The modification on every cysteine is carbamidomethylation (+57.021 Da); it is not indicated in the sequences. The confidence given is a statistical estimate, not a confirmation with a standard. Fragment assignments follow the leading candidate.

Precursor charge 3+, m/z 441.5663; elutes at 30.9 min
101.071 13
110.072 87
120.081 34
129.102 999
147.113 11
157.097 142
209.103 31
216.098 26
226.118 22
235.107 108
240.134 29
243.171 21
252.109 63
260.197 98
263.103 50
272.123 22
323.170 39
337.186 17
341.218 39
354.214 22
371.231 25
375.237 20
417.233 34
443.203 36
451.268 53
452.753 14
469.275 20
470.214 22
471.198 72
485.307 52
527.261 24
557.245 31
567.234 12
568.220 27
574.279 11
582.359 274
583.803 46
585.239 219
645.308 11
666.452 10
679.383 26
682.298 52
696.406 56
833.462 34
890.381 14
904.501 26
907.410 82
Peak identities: y2+ +KL (260.197) | y4+ +PQ (485.307) | y5+ +P (582.359) | y6+ +N (696.406) | y7+ +H (833.462) | y7++ (417.233) | y8+ +A (904.501) | y8++ (452.753) | y10++ +DF (583.803) | b2+ +GV (157.097) | b3+ +D (272.123) | y2-NH3+ (243.171) | y3-NH3+ (371.231) | y6-NH3+ (679.383) | a2+ (129.102) | int AH (209.103) | int PQ (226.118) | int DF-CO (235.107) | int HN (252.109) | int DF (263.103) | int PPQ (323.170) | int PQK (354.214) | int PPQK (451.268) | int FAHN (470.214) | int DFAH (471.198) | imm. Q (101.071) | imm. H (110.072) | imm. F (120.081)
Best hit: GVDFAHNPPQKL [99%]
Calculated monoisotopic mass: 1321.6779 Da | Error: -0.6 ppm | Explained intensity: 78% | Cleavages seen: 8 of 11 | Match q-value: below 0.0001 | From protein: Malate dehydrogenase (SMACR_07106, A0A8S8ZPP0) | Residues: 320-331 | Organism: Sordaria macrospora | Observed mass: 1321.677 Da | Residues the ladder does not order: G1-V2, P9-Q10, K11-L12

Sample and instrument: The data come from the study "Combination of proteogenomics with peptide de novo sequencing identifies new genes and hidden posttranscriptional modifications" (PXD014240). The sample was prepared from Sordaria macrospora. Recorded for this sample: strain: R19027 (wild type); genotype: wild type; genome: PRJNA391581; material: mycelium; time: 7 days; medium: BMM liquid medium; method: trypsin digestion, pH 8. The protein sample was treated with trypsin for digestion.